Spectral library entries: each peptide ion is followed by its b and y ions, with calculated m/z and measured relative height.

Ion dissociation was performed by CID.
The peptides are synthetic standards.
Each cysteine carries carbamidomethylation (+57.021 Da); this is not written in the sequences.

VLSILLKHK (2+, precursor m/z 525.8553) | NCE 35
213.160 270 b2
284.172 480 y2
300.192 170 b3
319.721 20 y5(2+)
376.263 40 y6(2+)
384.273 20 b7(2+)
412.267 260 y3
413.276 180 b4
419.779 940 y7(2+)
452.803 110 b8(2+)
476.321 440 y8(2+)
526.360 10 b5
638.435 530 y5
639.444 540 b6
751.519 190 y6
767.539 180 b7
838.551 1000 y7
904.598 130 b8
951.635 20 y8

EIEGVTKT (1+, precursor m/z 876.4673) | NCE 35
248.160 36 y2
349.208 436 y3
372.177 55 b3
429.198 109 b4
448.277 91 y4
505.298 800 y5
528.266 600 b5
629.314 746 b6
634.341 545 y6
747.425 273 y7
757.409 1000 b7

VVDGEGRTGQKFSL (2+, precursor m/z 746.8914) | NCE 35
219.134 20 y2
314.171 60 b3
357.182 30 b7(2+)
366.202 40 y3
371.193 50 b4
407.706 20 b8(2+)
436.217 20 b9(2+)
468.767 30 y8(2+)
494.297 160 y4
497.277 100 y9(2+)
500.235 100 b5
557.257 30 b6
561.799 50 y10(2+)
564.294 80 b11(2+)
590.309 410 y11(2+)
622.356 50 y5
637.828 1000 b12(2+)
647.823 30 y12(2+)
679.377 60 y6
681.344 440 b13(2+)
697.357 20 y13(2+)
713.358 210 b7
780.425 90 y7
814.405 290 b8
871.427 90 b9
936.526 40 y8
993.548 400 y9
999.485 420 b10
1122.590 80 y10
1127.580 300 b11
1179.612 370 y11
1274.649 20 b12